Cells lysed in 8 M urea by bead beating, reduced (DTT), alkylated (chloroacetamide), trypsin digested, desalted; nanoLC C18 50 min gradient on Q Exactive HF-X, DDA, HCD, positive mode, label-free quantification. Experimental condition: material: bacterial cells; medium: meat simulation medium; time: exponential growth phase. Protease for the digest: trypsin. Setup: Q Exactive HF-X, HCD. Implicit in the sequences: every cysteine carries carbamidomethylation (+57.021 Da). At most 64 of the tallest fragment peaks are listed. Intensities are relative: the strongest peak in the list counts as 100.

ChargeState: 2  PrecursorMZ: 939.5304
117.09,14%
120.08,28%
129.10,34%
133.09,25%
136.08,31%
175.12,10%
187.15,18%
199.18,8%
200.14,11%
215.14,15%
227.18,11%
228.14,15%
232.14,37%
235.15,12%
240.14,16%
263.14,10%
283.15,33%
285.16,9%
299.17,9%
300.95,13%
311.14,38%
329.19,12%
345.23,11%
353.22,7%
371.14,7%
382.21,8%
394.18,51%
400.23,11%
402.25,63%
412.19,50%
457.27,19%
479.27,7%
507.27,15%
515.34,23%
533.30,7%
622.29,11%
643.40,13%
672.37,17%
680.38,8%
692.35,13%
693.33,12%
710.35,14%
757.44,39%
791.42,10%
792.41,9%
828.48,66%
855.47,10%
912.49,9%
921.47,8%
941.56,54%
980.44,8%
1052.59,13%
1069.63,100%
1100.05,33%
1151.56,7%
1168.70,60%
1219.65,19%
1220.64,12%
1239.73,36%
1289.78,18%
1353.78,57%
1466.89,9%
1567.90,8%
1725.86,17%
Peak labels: 120.08 (imm(F)), 136.08 (imm(Y)), 175.12 (y1), 187.15 (int(TI-CO)), 200.14 (int(IN-CO)), 215.14 (int(TI)), 228.14 (int(IN)), 232.14 (y2), 283.15 (a2), 285.16 (int(NAV)), 299.17 (int(INA)), 311.14 (b2), 329.19 (int(TIN)), 345.23 (y3), 394.18 (b3-H2O), 400.23 (int(TINA)), 402.25 (y4), 412.19 (b3), 515.34 (y5), 622.29 (b5-NH3), 643.40 (y6), 692.35 (b6-H2O), 693.33 (b6-NH3), 710.35 (b6), 757.44 (y7), 791.42 (b7-H2O), 828.48 (y8), 941.56 (y9), 1052.59 (y10-NH3), 1069.63 (y10), 1168.70 (y11), 1239.73 (y12), 1353.78 (y13), 1567.90 (y15)
Interpretation: FYTINAVQLANQIGLGR
Reliability: 99%
PTMs: none | Elemental formula: C85H136N24O24 | Calculated monoisotopic mass: 1877.0159 Da | Matched intensity: 71% | Protein match: Pyruvate:ferredoxin (Flavodoxin) oxidoreductase (nifJ, A0AAW9JV02) | Taxon: Carnobacterium maltaromaticum